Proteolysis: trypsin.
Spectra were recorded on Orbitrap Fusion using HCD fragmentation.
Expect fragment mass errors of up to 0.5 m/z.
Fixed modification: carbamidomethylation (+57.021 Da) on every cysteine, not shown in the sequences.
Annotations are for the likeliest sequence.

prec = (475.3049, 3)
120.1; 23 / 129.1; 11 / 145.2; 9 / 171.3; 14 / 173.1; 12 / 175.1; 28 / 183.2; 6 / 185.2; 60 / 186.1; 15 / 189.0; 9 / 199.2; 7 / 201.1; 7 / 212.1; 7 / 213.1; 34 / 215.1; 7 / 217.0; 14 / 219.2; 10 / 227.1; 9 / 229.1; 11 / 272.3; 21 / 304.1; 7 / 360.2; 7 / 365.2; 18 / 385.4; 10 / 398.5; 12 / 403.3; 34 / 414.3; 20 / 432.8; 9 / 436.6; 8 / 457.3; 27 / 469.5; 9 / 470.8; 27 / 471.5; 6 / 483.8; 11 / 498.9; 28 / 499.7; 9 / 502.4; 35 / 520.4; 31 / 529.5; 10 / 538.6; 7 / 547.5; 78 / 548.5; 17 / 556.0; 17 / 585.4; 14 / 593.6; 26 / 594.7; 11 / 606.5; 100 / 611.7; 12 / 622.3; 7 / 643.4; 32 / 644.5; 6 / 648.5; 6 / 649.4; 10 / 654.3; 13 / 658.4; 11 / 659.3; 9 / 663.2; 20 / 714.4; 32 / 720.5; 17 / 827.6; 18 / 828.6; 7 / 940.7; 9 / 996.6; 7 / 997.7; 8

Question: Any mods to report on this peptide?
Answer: The answer is no.

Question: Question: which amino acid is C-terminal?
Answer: R, that is, arginine.

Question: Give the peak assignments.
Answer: 175.1: y1, 360.2: y3, 457.3: y4, 229.1: y4 2+, 585.4: y5, 714.4: y6, 827.6: y7, 414.3: y7 2+, 940.7: y8, 470.8: y8 2+, 520.4: y9 2+, 556.0: y10 2+, 606.5: y11 2+, 663.2: y12 2+, 213.1: b2, 385.4: b4, 185.2: a2, 469.5: parent-H2O 3+, 828.6: y7 iso1

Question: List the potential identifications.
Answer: VLTAVLLEKPGKR
Confidence: 0.99